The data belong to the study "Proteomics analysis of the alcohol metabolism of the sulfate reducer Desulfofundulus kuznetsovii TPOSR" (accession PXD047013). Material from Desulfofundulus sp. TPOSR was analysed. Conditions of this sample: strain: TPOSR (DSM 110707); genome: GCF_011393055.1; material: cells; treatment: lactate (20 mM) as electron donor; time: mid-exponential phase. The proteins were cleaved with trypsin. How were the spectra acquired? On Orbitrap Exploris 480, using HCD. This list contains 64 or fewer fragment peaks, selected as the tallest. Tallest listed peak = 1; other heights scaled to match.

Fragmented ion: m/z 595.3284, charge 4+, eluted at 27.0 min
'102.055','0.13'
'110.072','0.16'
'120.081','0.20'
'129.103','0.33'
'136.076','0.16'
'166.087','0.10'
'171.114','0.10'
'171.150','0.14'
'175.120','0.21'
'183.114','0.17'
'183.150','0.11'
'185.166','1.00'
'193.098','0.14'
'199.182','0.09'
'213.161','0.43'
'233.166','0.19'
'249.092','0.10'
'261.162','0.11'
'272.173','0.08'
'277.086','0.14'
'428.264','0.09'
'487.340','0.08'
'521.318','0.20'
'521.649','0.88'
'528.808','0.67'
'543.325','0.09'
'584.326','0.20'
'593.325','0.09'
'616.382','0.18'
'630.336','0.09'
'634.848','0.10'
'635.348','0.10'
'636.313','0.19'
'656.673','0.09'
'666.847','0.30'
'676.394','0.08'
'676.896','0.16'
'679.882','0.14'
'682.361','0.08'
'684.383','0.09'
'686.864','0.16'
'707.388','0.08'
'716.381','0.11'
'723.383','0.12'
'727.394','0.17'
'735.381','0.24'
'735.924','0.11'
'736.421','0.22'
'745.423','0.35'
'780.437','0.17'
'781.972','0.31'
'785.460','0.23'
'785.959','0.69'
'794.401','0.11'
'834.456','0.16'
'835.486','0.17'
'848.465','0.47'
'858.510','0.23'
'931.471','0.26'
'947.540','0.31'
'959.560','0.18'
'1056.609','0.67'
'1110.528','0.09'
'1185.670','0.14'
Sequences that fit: {"VIVVHGDQVVM(ox)EPTLEEALKR": "99%"}
Formula: C104H176N28O33S
Theoretical neutral mass: 2377.2675 Da
Mass error: +7.1 ppm
Intensity explained: 50%
Source protein: UPF0182 protein SAMN02745219_00897 (SAMN02745219_00897, A0A1M6DFG6)
Measured neutral mass: 2377.284 Da
Residues the ladder does not order: V1-I2, H5-Q8, A18-K20
Fragment ions: 102.055 is Imm-E, 110.072 is Imm-H, 175.120 is y1+, 185.166 is a2+, 213.161 is b2+, 249.092 is int. M(ox)E-CO, 277.086 is int. M(ox)E, 487.340 is y4+, 528.808 is y9++, 584.326 is y10-H2O++, 593.325 is y10++, 616.382 is y5+, 634.848 is y11-CH4SO++, 635.348 is y11-CH4SO++ isotope, 656.673 is y17+++, 666.847 is y11++, 684.383 is y12-CH4SO++, 707.388 is y12-H2O++, 716.381 is y12++, 735.381 is b20+++, 745.423 is y6+, 848.465 is b8+, 858.510 is y7+, 947.540 is b9+, 959.560 is y8+, 1056.609 is y9+, 1185.670 is y10+